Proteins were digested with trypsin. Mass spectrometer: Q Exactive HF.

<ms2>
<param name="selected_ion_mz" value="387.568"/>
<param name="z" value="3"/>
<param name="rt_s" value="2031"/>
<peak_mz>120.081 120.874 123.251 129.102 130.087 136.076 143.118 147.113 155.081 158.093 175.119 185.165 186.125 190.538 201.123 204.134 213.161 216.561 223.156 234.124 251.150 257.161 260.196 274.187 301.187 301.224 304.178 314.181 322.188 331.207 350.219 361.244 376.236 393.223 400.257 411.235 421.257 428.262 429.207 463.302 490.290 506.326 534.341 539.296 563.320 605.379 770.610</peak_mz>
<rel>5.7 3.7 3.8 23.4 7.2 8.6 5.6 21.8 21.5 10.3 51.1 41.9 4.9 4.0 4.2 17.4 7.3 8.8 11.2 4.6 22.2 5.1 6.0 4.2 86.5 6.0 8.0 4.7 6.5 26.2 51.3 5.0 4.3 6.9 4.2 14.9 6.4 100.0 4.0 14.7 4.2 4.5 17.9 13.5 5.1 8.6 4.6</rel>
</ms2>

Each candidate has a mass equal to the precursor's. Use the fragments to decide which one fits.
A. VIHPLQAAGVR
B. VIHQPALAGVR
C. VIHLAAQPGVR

C, VIHLAAQPGVR. The matched b and y ions number 5 for A, 5 for B and 10 for C.

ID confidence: 99%
Fragment matches: internal-PG = 155.081; y1-NH3 = 158.093; y1 = 175.119; a2 = 185.165; b2 = 213.161; internal-IH-CO = 223.156; internal-IH = 251.150; y2-NH3 = 257.161; y2 = 274.187; y6 2+ = 314.181; internal-HLA = 322.188; y3 = 331.207; b3 = 350.219; internal-HLAA = 393.223; y4-NH3 = 411.235; y4 = 428.262; b4 = 463.302; b5 = 534.341; y5-NH3 = 539.296; b6 = 605.379